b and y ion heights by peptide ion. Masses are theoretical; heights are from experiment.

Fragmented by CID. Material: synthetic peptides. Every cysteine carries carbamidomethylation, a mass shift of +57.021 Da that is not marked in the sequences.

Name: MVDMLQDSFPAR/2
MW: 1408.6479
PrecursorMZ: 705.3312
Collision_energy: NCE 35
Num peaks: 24
231.1162 3 b2
246.1561 4 y2
343.2088 100 y3
346.1431 24 b3
410.7010 3 y7++
467.2431 4 y8++
477.1836 11 b4
490.2773 47 y4
532.7633 6 y9++
577.3093 37 y5
590.2676 60 b5
590.2768 60 y10++
639.8110 9 y11++
692.3362 58 y6
718.3262 12 b6
820.3948 83 y7
833.3532 20 b7
920.3852 22 b8
933.4789 45 y8
1064.5193 11 y9
1067.4536 72 b9
1164.5063 26 b10
1179.5463 26 y10
1235.5435 13 b11

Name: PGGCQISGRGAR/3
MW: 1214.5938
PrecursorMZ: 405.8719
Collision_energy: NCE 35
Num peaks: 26
152.0924 1 y3++
155.0815 3 b2
175.1190 3 y1
212.1030 1 b3
230.1430 1 y4++
246.1561 1 y2
258.6537 2 y5++
302.1697 5 y6++
303.1775 1 y3
358.7117 5 y7++
372.1336 2 b4
422.7410 5 y8++
457.2191 1 b9++
459.2786 1 y4
500.1922 2 b5
502.7563 5 y9++
516.3001 1 y5
521.2484 1 b11++
531.2671 29 y10++
559.7778 100 y11++
603.3322 1 y6
613.2762 1 b6
700.3083 1 b7
716.4162 1 y7
757.3298 1 b8
844.4748 1 y8

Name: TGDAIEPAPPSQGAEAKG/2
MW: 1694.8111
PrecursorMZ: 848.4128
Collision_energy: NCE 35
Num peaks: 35
274.1034 2 b3
275.1714 1 y3
345.1405 3 b4
404.2140 1 y4
458.2245 9 b5
471.2380 3 y10++
475.2511 1 y5
506.7565 1 y11++
532.2725 2 y6
555.2829 3 y12++
587.2672 22 b6
619.8042 2 y13++
660.3311 1 y7
676.3463 1 y14++
684.3199 1 b7
711.8648 2 y15++
747.3632 1 y8
755.3570 29 b8
769.3783 1 y16++
797.8890 1 y17++
810.8969 1 b17++
852.4098 1 b9
941.4687 47 y10
949.4625 1 b10
1012.5058 3 y11
1036.4945 1 b11
1109.5586 100 y12
1164.5531 3 b12
1221.5746 2 b13
1238.6012 33 y13
1292.6117 2 b14
1351.6852 2 y14
1421.6543 3 b15
1422.7223 2 y15
1492.6914 3 b16

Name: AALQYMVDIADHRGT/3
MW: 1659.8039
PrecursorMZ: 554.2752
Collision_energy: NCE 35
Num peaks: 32
167.0977 1 y3++
235.6271 1 y4++
256.1656 5 b3
293.1406 1 y5++
328.6592 1 y6++
333.1881 1 y3
384.2242 4 b4
385.2012 6 y7++
442.7147 3 y8++
470.2470 3 y4
492.2489 4 y9++
547.2875 1 b5
557.7691 1 y10++
585.2739 2 y5
639.3008 88 y11++
656.3110 3 y6
664.8188 1 b12++
678.3279 1 b6
703.3301 78 y12++
742.8694 4 b13++
759.8721 100 y13++
769.3951 1 y7
771.3801 2 b14++
777.3964 1 b7
795.3907 9 y14++
884.4221 1 y8
892.4233 1 b8
983.4905 1 y9
1005.5074 1 b9
1076.5444 1 b10
1114.5310 1 y10
1191.5714 1 b11

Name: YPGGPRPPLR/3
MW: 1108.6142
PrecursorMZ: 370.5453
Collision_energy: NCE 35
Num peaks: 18
175.1190 1 y1
193.1315 1 y3++
241.6579 1 y4++
261.1234 4 b2
288.2030 1 y2
314.6637 1 b6++
318.1448 1 b3
319.7085 1 y5++
368.2348 1 y6++
375.1663 1 b4
385.2558 1 y3
396.7456 5 y7++
411.7165 1 b8++
425.2563 60 y8++
468.2585 1 b9++
473.7827 100 y9++
482.3085 2 y4
628.3202 1 b6

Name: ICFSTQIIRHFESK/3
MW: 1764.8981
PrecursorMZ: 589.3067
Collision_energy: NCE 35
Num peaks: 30
234.1448 2 y2
255.6316 1 y4++
274.1220 8 b2
324.1610 1 y5++
363.1874 1 y3
402.2116 1 y6++
421.1904 1 b3
508.2224 1 b4
510.2558 1 y4
515.2957 1 y8++
560.3026 1 b9++
579.3250 2 y9++
609.2701 1 b5
628.8320 1 b10++
629.8488 3 y10++
647.3148 1 y5
673.3647 13 y11++
702.3663 1 b11++
746.8990 100 y12++
766.8876 10 b12++
803.4158 1 y6
810.4036 1 b13++
826.9143 27 y13++
850.4128 1 b7
916.4999 1 y7
963.4968 1 b8
1029.5840 1 y8
1119.5979 1 b9
1157.6426 1 y9
1256.6569 1 b10

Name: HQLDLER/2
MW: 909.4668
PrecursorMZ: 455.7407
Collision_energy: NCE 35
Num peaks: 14
175.1190 15 y1
266.1248 33 b2
304.1616 5 y2
304.1635 5 b5++
323.1819 1 y5++
379.2088 5 b3
387.2112 3 y6++
417.2456 42 y3
494.2358 24 b4
532.2725 18 y4
607.3198 3 b5
645.3566 100 y5
736.3624 16 b6
773.4152 66 y6

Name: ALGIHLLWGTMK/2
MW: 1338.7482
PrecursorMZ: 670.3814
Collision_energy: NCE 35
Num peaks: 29
242.1499 10 b3
278.1533 3 y2
303.1921 1 b6++
355.2340 4 b4
368.1965 1 y6++
379.2010 6 y3
424.7386 1 y7++
436.2224 17 y4
481.2845 1 b9++
492.2929 22 b5
493.2680 61 y8++
531.8083 3 b10++
549.8101 9 y9++
578.3208 57 y10++
597.3286 2 b11++
605.3770 32 b6
622.3018 39 y5
634.8629 24 y11++
718.4610 25 b7
735.3858 46 y6
848.4698 56 y7
904.5403 19 b8
961.5618 7 b9
985.5288 100 y8
1062.6095 9 b10
1098.6128 2 y9
1155.6343 17 y10
1193.6499 10 b11
1268.7184 1 y11